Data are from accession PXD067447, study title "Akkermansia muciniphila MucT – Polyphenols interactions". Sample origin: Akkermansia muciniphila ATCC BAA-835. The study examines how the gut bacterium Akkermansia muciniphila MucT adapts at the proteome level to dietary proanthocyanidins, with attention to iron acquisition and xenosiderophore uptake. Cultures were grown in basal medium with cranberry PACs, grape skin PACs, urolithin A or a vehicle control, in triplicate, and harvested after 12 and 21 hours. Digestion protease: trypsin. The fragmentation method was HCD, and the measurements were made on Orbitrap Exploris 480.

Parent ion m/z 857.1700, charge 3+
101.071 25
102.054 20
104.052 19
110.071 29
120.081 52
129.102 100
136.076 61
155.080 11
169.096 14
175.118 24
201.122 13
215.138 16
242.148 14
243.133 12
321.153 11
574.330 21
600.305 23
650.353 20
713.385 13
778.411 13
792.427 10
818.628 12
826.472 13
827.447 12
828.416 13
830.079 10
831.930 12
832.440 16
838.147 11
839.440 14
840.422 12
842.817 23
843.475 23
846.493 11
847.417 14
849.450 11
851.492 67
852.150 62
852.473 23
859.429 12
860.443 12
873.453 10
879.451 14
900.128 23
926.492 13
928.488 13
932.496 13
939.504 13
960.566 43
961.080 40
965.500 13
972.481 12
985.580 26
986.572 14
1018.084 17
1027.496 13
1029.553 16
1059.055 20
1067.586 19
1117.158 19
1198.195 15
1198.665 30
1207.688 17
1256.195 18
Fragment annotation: 175.118 y1; 650.353 y5; 574.330 y9++; 985.580 y16++; 600.305 b6; 713.385 b7; 826.472 b8; 846.493 b15++; 960.566 b17++; 1198.195 b21++; 321.153 y2-NH3; 860.443 y7-H2O; 1198.665 y21-NH3++; 851.492 p-NH3+++; 101.071 Imm-Q; 102.054 Imm-E; 136.076 Imm-Y
Assignment: RGITGDILLQLLELRLDNVVYR (90%)
PTMs: none | Elemental formula: C115H197N33O33 | Theoretical neutral mass: 2568.4752 Da | Error: +5.1 ppm | Matched intensity: 33% | Protein match: Small ribosomal subunit protein uS4 (rpsD, B2UNG3) | Protein positions: 80-101 | Taxon: Akkermansia muciniphila | Measured neutral mass: 2568.488 Da